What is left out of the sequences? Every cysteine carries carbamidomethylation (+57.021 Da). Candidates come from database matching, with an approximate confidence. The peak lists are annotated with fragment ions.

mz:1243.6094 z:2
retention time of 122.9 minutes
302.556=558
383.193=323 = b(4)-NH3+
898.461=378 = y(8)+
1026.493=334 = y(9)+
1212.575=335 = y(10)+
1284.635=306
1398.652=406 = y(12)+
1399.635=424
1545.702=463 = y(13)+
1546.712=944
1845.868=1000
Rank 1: QVTAELGELFDAWQAQQQNGPR (0.60)

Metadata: Species of origin: Microbacterium sp. Sample conditions: strain: Viu2A. Digested with trypsin. What were the spectra measured on? Q Exactive HF.